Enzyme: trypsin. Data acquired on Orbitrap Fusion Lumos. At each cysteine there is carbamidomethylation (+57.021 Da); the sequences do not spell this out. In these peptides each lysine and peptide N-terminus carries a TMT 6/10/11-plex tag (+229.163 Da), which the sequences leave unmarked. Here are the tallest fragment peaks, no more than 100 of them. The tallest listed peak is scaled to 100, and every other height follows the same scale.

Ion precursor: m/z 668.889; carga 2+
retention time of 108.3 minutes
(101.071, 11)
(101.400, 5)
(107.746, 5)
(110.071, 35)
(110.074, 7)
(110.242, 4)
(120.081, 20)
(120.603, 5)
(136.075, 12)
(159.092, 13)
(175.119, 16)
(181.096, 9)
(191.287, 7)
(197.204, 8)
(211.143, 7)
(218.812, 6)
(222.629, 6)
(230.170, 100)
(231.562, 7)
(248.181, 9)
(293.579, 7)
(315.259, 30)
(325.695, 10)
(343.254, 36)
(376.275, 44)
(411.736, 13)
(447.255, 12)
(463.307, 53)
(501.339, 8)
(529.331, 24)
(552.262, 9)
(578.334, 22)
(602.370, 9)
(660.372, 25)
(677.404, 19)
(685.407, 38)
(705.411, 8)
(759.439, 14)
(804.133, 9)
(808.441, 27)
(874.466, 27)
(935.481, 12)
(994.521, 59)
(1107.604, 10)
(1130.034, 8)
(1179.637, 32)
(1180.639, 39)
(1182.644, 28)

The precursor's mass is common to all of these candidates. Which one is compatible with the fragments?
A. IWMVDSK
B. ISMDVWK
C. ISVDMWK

Option A, IWMVDSK. Number of matched b and y ions: 11 for A, 3 for B and 3 for C.

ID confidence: high
Annotation: [(159.09, "imm(W)"), (230.17, "intact tag"), (315.26, "a1"), (343.25, "b1"), (376.28, "y1"), (463.31, "y2"), (501.34, "a2"), (529.33, "b2"), (578.33, "y3"), (660.37, "b3"), (677.40, "y4"), (759.44, "b4"), (808.44, "y5"), (874.47, "b5"), (994.52, "y6")]